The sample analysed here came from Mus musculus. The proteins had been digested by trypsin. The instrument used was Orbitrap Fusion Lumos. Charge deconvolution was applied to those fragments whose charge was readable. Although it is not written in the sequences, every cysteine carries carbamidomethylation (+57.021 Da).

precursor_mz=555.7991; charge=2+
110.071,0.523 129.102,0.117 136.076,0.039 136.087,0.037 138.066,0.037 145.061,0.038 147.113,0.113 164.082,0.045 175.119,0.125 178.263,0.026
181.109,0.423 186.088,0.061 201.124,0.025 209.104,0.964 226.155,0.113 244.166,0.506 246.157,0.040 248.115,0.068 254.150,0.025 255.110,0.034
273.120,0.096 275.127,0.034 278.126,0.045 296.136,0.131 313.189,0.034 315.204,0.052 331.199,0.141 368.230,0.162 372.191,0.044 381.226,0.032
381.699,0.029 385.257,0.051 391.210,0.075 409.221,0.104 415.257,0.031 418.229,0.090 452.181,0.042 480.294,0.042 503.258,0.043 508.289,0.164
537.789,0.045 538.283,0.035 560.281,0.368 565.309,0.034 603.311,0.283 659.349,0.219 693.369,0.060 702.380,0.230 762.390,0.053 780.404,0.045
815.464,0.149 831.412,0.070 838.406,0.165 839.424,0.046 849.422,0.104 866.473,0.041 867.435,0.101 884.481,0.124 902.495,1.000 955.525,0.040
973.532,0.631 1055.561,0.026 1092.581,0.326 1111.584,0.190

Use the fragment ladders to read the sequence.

At charge 2+, a precursor m/z of 555.7991 gives a neutral mass of 1109.584 Da.

y series, C-terminal end first, starting from the mass of water plus a proton (19.018):
y1 147.113: +128.095 = K
y2 244.166: +97.053 = P
y3 331.199: +87.033 = S
y4 418.229: +87.030 = S
y6 603.311: +185.082 = a gap that could be A + N, or G + Q
y7 702.380: +99.069 = V
y8 815.464: +113.084 = L/I
y9 902.495: +87.031 = S
y10 973.532: +71.037 = A
MH+ exceeds the last y ion by 137.06, corresponding to H

b ions: N-terminus first, starting mass one proton (1.007):
b2 209.104: +208.097 = a gap that could be A + H
b3 296.136: +87.032 = S
b4 409.221: +113.085 = L/I
b5 508.289: +99.068 = V
b6 565.309: +57.020 = G
b7 693.369: +128.060 = Q
b8 780.404: +87.035 = S
b9 867.435: +87.031 = S
Delta mass, final b ion to full peptide (MH+ minus water): 225.15 = a gap that could be K + P

The match is the peptide HASLVGQSSPK. Its calculated mass is 1109.583 Da. These steps cannot tell L from I.

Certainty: 0.99
Annotated peaks: 110.071 -> immonium H; 129.102 -> y1-H2O; 147.113 -> y1; 181.109 -> a2; 186.088 -> GQ internal; 201.124 -> SL internal; 209.104 -> b2; 226.155 -> y2-H2O; 244.166 -> y2; 255.110 -> GQS-H2O internal; 273.120 -> GQS internal; 278.126 -> b3-H2O; 296.136 -> b3; 313.189 -> y3-H2O; 331.199 -> y3; 372.191 -> VGQS internal; 381.226 -> a4; 381.699 -> b8-H2O^2+; 391.210 -> b4-H2O; 409.221 -> b4; 418.229 -> y4; 480.294 -> a5; 508.289 -> b5; 565.309 -> b6; 603.311 -> y6; 693.369 -> b7; 702.380 -> y7; 762.390 -> b8-H2O; 780.404 -> b8; 815.464 -> y8; 849.422 -> b9-H2O; 867.435 -> b9; 884.481 -> y9-H2O; 902.495 -> y9; 955.525 -> y10-H2O; 973.532 -> y10